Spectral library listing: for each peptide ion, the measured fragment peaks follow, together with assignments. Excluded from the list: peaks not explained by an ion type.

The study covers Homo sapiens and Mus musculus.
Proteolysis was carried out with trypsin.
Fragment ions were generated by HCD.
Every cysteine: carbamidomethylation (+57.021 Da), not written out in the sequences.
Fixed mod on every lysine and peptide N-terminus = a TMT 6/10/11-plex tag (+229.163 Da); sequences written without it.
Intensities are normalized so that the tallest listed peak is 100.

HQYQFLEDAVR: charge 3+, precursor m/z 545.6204
110.071	16	imm. H
120.081	29	imm. F
136.076	56	imm. Y
158.092	5	y1-17
175.119	45	y1
184.119	6	b1(2+)
230.170	34	cleaved tag
248.147	56	b2(2+)
257.161	9	y2-17
274.187	8	y2
292.130	9	internal QY
316.114	8	internal EDA
329.679	34	b3(2+)
339.234	17	a1
345.224	60	y3
358.161	6	internal LED
367.229	97	b1
385.195	15	b4-17(2+)
393.708	56	b4(2+)
429.199	4	internal LEDA
443.227	5	y4-17
460.251	44	y4
467.238	6	b5(2+)
467.294	9	a2
495.288	100	b2
571.281	12	y5-18
589.294	78	y5
630.355	14	a3
658.350	55	b3
702.377	68	y6
786.407	31	b4
849.444	68	y7
933.476	8	b5
959.491	5	y8-18
960.479	21	y8-17
977.503	18	y8
1140.567	5	y9
Certainty: 0.99

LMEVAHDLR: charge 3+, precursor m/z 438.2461
110.071	67	imm. H
175.119	17	y1
230.170	100	cleaved tag
253.092	14	internal HD
270.649	30	y4(2+)
288.202	87	y2
343.255	26	b1
403.231	24	y3
474.291	36	b2
575.344	20	a3
603.337	91	b3
611.328	16	y5
702.402	19	b4
Certainty: 0.99

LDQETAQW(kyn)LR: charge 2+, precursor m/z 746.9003
158.092	6	y1-17
175.119	49	y1
230.170	100	cleaved tag
271.176	5	y2-17
288.203	8	y2
315.259	19	a1
343.254	19	b1
458.282	38	b2
461.251	26	y3-17
478.273	5	y3
586.335	12	b3
677.370	6	y5
687.380	8	a4
715.379	23	b4
737.903	4	precursor-18(2+)
738.396	7	precursor-17(2+)
778.412	13	y6
798.412	5	b5-18
816.427	20	b5
869.464	6	b6-18
887.465	14	b6
987.526	4	a7
1015.521	12	b7
1018.496	6	y8-17
1035.519	25	y8
1150.541	19	y9
1205.589	7	b8
Certainty: 0.90

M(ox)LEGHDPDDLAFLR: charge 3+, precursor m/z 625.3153
110.071	37	imm. H
120.080	4	imm. F
158.091	3	y1-17
167.092	10	internal GH-28
175.118	18	y1
185.091	4	internal DP-28
195.087	5	internal GH
213.086	4	internal DP
230.169	6	cleaved tag
253.092	11	internal HD
271.175	4	y2-17
288.202	4	y2
310.113	7	internal GHD
328.113	17	internal DPD
377.205	7	b1
407.209	12	b5(2+)
418.243	4	y3-17
426.289	6	b2-64
435.270	6	y3
441.197	3	internal PDDL
455.716	5	b6-18(2+)
464.723	28	b6(2+)
473.753	11	y8(2+)
490.289	7	b2
506.308	15	y4
512.235	5	internal PDDLA
555.332	20	b3-64
603.981	4	precursor-64(3+)
612.354	50	b4-64
619.390	27	y5
628.275	9	b9(2+)
659.302	4	internal PDDLAF
676.352	27	b4
734.418	30	y6
749.410	4	b5-64
849.445	18	y7
864.438	15	b6-64
946.496	100	y8
1061.524	12	y9
Certainty: 0.99